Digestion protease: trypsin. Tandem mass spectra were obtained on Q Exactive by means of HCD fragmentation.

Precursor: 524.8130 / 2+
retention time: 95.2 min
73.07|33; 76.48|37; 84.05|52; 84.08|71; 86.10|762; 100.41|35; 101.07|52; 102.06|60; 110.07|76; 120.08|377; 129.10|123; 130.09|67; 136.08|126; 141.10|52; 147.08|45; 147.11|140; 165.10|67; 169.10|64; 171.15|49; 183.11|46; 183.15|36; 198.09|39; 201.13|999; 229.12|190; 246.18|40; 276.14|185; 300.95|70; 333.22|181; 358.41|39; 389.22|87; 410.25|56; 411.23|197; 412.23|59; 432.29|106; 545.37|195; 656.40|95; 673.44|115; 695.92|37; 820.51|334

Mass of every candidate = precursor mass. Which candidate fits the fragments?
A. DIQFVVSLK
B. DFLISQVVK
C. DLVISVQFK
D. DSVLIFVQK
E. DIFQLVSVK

It is E, DIFQLVSVK. Count the b and y ions that match: 4 for A, 3 for B, 3 for C, 1 for D and 8 for E.

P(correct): 0.99
Fragment assignments: 147.11 (y1); 246.18 (y2); 333.22 (y3); 432.29 (y4); 545.37 (y5); 673.44 (y6); 820.51 (y7); 229.12 (b2); 129.10 (y1-H2O); 130.09 (y1-NH3); 656.40 (y6-NH3); 201.13 (a2); 276.14 (internal FQ); 389.22 (internal IFQ); 84.05 (Q-NH3 immonium); 84.08 (K-NH3 immonium); 86.10 (L/I immonium); 101.07 (Q immonium); 120.08 (F immonium)